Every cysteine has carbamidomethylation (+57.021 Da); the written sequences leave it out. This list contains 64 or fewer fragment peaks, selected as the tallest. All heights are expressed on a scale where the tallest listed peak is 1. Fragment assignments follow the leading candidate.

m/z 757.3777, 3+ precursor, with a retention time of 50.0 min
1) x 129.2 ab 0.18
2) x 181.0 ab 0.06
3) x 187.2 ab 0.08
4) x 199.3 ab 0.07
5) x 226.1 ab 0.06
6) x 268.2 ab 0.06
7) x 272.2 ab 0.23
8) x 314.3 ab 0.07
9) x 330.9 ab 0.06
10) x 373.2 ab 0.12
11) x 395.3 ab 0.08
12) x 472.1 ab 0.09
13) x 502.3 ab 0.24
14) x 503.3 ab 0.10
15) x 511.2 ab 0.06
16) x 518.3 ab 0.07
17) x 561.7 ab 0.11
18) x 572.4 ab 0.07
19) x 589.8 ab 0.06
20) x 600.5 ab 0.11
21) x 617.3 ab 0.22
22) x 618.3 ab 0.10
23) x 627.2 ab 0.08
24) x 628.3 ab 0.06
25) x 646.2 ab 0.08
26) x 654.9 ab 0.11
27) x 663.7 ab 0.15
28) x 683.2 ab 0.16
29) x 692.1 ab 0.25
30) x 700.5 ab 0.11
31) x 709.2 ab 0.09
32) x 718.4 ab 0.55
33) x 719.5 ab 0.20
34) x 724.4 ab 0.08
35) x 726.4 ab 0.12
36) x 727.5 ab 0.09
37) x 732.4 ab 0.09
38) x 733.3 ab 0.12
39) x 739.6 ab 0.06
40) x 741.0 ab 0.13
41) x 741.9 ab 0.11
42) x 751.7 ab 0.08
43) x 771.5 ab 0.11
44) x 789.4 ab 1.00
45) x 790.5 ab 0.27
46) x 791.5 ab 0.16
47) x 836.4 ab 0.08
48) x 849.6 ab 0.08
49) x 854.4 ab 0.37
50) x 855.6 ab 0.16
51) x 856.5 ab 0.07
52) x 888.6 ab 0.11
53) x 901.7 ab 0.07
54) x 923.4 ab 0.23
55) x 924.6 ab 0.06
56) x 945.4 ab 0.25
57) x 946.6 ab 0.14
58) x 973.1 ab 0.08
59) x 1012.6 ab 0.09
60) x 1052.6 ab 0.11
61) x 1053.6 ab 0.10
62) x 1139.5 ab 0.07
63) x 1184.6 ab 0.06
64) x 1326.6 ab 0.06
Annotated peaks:
| m/z | ion |
|---|---|
| 272.2 | y2 |
| 373.2 | y3 |
| 187.2 | y3++ |
| 502.3 | y4 |
| 617.3 | y5 |
| 718.4 | y6 |
| 789.4 | y7 |
| 395.3 | y7++ |
| 888.6 | y8 |
| 945.4 | y9 |
| 709.2 | y14++ |
| 226.1 | b2 |
| 739.6 | b7 |
| 854.4 | b8 |
| 1052.6 | b10 |
| 1139.5 | b11 |
| 663.7 | b13++ |
| 692.1 | b14++ |
| 771.5 | y7-H2O |
| 836.4 | b8-H2O |
| 589.8 | b12-H2O++ |
| 732.4 | b15-H2O++ |
| 751.7 | precursor-H2O+++ |
| 503.3 | y4 M+1 |
| 618.3 | y5 M+1 |
| 719.5 | y6 M+1 |
| 790.5 | y7 M+1 |
| 855.6 | b8 M+1 |
| 946.6 | y9 M+1 |
| 1053.6 | b10 M+1 |
Potential peptides:
- KPGTLELDPTSGEGVATDETPR (confident, 99%)
Elemental formula: C95H156N26O38
Calculated monoisotopic mass: 2269.1074 Da
Matched intensity: 63%
Bonds covered: 13 of 21
Observed mass: 2269.111 Da

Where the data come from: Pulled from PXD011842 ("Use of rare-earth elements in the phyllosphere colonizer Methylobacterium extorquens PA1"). organism=Methylorubrum extorquens PA1. Sample conditions: strain: PA1; material: bacterial cells; setting: in planta (Arabidopsis thaliana phyllosphere). Digested with trypsin. The mass spectrometer used was Orbitrap Fusion, with HCD as the fragmentation method. Fragments were measured at unit resolution, so match them within 0.5 m/z.